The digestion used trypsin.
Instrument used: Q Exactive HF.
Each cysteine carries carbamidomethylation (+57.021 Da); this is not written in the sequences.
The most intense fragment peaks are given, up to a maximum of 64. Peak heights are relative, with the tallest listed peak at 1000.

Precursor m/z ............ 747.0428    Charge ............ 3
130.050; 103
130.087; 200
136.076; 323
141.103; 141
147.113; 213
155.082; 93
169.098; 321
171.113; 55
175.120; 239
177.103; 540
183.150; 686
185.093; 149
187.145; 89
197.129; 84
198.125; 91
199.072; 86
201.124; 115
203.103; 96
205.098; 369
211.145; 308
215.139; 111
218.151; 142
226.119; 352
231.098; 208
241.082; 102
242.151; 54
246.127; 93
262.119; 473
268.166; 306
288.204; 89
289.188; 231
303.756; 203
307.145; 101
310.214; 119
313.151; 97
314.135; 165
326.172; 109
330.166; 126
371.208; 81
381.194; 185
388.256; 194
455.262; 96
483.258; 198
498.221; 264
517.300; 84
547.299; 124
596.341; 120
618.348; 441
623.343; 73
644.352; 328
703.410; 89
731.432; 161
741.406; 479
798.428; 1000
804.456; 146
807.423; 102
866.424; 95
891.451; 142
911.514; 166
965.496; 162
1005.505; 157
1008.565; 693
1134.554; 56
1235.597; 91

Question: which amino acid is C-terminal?
The residue is lysine (K).

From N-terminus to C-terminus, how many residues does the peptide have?
The peptide is 21 residues long.

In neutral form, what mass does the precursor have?
The m/z less the proton mass (1.00728), all multiplied by 3, is 2238.107 Da.

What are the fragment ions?
147.113 [y(1) +K]; 218.151 [y(2) +A]; 289.188 [y(3) +A]; 388.256 [y(4) +V]; 517.300 [y(5) +E]; 618.348 [y(6) +T]; 731.432 [y(7) +I]; 1005.505 [y(9) +NC]; 1134.554 [y(10) +E]; 1235.597 [y(11) +T]; 205.098 [b(2) +GF]; 262.119 [b(3) +G]; 130.087 [y(1)-NH3]; 201.124 [y(2)-NH3]; 177.103 [a(2)]; 242.151 [internal-VAA]; 313.151 [internal-PQS]; 330.166 [internal-TEV]; 483.258 [internal-PQSGL]; 596.341 [internal-PQSGLI]

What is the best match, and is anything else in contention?
  GFGFPQSGLITENCITEVAAK | 0.99
Looks chimeric with: ASPSPTDPIVPAVPIGPPPAGFR (3+), giving 175.120 [y(1)]; 547.299 [y(5)]; 644.352 [y(6)]; 741.406 [y(7)]; 798.428 [y(8)]; 866.424 [b(9)]; 911.514 [y(9)]; 965.496 [b(10)]; 1008.565 [y(10)]